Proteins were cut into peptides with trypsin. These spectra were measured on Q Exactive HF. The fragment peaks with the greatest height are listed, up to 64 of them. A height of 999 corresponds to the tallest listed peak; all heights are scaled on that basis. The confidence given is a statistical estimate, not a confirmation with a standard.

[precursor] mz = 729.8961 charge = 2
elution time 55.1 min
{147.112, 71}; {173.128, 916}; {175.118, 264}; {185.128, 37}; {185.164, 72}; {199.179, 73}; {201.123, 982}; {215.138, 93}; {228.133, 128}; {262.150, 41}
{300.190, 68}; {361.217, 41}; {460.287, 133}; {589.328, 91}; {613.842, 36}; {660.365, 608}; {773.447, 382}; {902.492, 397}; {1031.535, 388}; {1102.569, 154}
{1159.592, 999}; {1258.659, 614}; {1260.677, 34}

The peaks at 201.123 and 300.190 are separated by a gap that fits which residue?
The residue mass of valine (V) is 99.068, which matches the gap of 99.067.

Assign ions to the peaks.
173.128 (a2); 175.118 (y1); 185.128 (int(IA)); 201.123 (b2); 228.133 (int(VGA)); 262.150 (y2); 300.190 (b3); 361.217 (y3); 460.287 (y4); 589.328 (y5); 660.365 (y6); 773.447 (y7); 902.492 (y8); 1031.535 (y9); 1102.569 (y10); 1159.592 (y11); 1258.659 (y12)

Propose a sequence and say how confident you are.
TVVGAEEIAEVVSR
Estimated confidence: very high, 99%

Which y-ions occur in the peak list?
y1, y2, y3, y4, y5, y6, y7, y8, y9, y10, y11 and y12.

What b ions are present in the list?
b2 and b3.

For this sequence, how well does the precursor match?
That is an error of +3.5 ppm, since the calculated m/z is 729.8936.

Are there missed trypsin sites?
Missed sites: 0.